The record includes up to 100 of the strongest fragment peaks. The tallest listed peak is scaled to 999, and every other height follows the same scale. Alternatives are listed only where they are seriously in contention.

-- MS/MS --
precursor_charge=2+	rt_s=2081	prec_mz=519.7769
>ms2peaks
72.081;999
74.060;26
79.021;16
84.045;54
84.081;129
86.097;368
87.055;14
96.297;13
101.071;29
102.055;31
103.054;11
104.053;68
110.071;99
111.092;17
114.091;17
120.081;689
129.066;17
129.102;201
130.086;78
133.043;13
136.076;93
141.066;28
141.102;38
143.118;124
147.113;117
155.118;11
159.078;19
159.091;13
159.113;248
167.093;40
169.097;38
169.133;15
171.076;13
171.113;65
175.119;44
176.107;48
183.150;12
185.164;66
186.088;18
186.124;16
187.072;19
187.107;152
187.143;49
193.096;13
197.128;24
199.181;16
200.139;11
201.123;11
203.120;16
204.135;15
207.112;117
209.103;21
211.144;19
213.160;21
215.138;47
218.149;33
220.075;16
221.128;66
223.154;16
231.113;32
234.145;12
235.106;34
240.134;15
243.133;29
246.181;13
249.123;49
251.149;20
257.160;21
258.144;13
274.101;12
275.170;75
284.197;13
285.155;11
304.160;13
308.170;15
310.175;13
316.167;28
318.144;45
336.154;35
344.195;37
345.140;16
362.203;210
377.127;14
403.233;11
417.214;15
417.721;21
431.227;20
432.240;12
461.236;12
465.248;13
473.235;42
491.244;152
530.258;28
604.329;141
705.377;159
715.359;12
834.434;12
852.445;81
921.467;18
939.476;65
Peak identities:
m/z 147.11: y1 +K
m/z 218.15: y2 +A
m/z 275.17: y3 +G
m/z 362.20: y4 +S
m/z 491.24: y5 +E
m/z 604.33: y6 +I
m/z 705.38: y7 +T
m/z 852.45: y8 +F
m/z 939.48: y9 +S
m/z 187.11: b2 +VS
m/z 129.10: y1-H2O
m/z 130.09: y1-NH3
m/z 200.14: y2-H2O
m/z 201.12: y2-NH3
m/z 257.16: y3-H2O
m/z 258.14: y3-NH3
m/z 344.20: y4-H2O
m/z 473.24: y5-H2O
m/z 834.43: y8-H2O
m/z 417.72: y8-H2O++
m/z 921.47: y9-H2O
m/z 461.24: y9-H2O++
m/z 169.10: b2-H2O
m/z 316.17: b3-H2O
m/z 417.21: b4-H2O
m/z 159.11: a2
m/z 101.07: internal-GA-CO
m/z 129.07: internal-GA
m/z 187.14: internal-TI-CO
m/z 197.13: internal-TI-H2O
m/z 207.11: internal-SF-CO
m/z 215.14: internal-TI
m/z 221.13: internal-FT-CO
m/z 231.11: internal-FT-H2O
m/z 235.11: internal-SF
m/z 243.13: internal-IE
m/z 249.12: internal-FT
m/z 274.10: internal-ESG
m/z 318.14: internal-SFT-H2O
m/z 336.15: internal-SFT
m/z 345.14: internal-ESGA
m/z 72.08: imm(V)
m/z 74.06: imm(T)
m/z 84.05: imm(E-H2O)
m/z 84.08: imm(K-NH3)
m/z 86.10: imm(L/I)
m/z 102.06: imm(E)
m/z 120.08: imm(F)
Likeliest peptide: VSFTIESGAK - almost certain
Modifications: none | Elemental formula: C46H75N11O16 | Calculated mass: 1037.5393 Da | Precursor error: -0.1 ppm | Bond coverage: 9 of 9 | Protein match: Cold shock protein CspA (cspA, P0A9Y1) | Residues: 51-60 | Protein's organism: Escherichia coli | Measured neutral mass: 1037.539 Da | Residues whose order the peaks leave open: none

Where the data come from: Species sampled: Escherichia coli. Enzymatic digestion was performed using trypsin. Setup: Q Exactive, HCD.